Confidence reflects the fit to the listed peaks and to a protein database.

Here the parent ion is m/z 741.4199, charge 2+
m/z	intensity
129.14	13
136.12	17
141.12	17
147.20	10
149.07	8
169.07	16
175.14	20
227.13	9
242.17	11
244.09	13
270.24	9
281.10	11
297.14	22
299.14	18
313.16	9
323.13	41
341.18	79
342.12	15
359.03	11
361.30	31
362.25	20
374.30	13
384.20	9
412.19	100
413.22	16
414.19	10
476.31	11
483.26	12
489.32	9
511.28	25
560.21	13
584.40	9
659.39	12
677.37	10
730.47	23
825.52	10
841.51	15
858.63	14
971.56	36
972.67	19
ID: (pyro)-QTQAVLQAVADKVK
Confidence: very high, 99%
Molecular formula: C65H112N18O21
Monoisotopic mass: 1480.8249 Da
Matched intensity: 61%
Cleavages seen: 10 of 13
Protein: A-kinase anchor protein 12 (Akap12, Q9WTQ5)
Location: 1017-1030
Order not fixed by the main ion series: Q1-Q3, K12-V13
Peak annotations:
129.14	13	y1-H2O
136.12	17	n/a
141.12	17	n/a
147.20	10	y1
149.07	8	n/a
169.07	16	n/a
175.14	20	n/a
227.13	9	n/a
242.17	11	n/a
244.09	13	n/a
270.24	9	n/a
281.10	11	n/a
297.14	22	n/a
299.14	18	n/a
313.16	9	a3
323.13	41	b3-H2O
341.18	79	b3
342.12	15	n/a
359.03	11	n/a
361.30	31	n/a
362.25	20	n/a
374.30	13	y3
384.20	9	a4
412.19	100	b4
413.22	16	b4 iso1
414.19	10	n/a
476.31	11	n/a
483.26	12	a5
489.32	9	y4
511.28	25	b5
560.21	13	y5
584.40	9	n/a
659.39	12	y6
677.37	10	n/a
730.47	23	y7
825.52	10	n/a
841.51	15	y8-NH3
858.63	14	y8
971.56	36	y9
972.67	19	y9 iso1

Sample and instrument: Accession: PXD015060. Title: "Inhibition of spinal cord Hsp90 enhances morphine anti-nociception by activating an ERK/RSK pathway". Sample organism: Mus musculus. Experimental condition: material: spinal cord lysate; extract: SDS-PAGE gel slice, in-gel trypsin digest. For these measurements the instrument was Orbitrap Fusion Lumos. Expect fragment mass errors of up to 0.5 m/z.